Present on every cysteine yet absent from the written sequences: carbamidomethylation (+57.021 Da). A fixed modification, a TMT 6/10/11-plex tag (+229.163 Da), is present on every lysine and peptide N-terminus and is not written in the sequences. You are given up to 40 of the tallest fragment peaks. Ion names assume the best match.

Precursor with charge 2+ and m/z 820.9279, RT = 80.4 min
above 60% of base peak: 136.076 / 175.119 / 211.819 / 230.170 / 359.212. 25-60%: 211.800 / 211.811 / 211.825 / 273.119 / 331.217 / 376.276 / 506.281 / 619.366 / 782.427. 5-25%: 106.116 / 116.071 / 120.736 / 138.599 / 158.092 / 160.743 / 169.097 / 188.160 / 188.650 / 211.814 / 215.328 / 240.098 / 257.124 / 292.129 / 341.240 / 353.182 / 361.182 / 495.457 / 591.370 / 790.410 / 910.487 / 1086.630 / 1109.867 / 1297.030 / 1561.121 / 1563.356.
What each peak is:
imm Y: 136.076
y1-NH3: 158.092
y1: 175.119
intact tag: 230.170
internal QQ: 257.124
y2-NH3: 273.119
internal YQ: 292.129
a1: 331.217
b1: 359.212
y3: 361.182
b2: 506.281
a3: 591.370
b3: 619.366
b4: 782.427
b5: 910.487
Peptide: EFLYQQLEADR - very high, 99%
Modifications: only the fixed ones; Formula: C71[13C]4H114N17[15N]O23; Monoisotopic mass: 1639.8409 Da; Mass error: +0.2 ppm; Protein: UBX domain-containing protein 6 (amls, Q7K0S5); Location: 156-166; Organism: Drosophila melanogaster; Neutral mass: 1639.841 Da; Order taken from the database: Q6-E8, A9-D10

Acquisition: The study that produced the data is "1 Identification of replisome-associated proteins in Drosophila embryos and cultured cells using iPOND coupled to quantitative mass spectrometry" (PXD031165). The sample comes from Drosophila melanogaster. Conditions of this sample: material: whole embryos; time: 3-5 h after egg laying (post-MZT); extract: iPOND streptavidin pull-down of EdU-labelled nascent chromatin; multiplexed conditions: EdU pulse and thymidine chase replicates. Digestion: trypsin. Ions fragmented via HCD.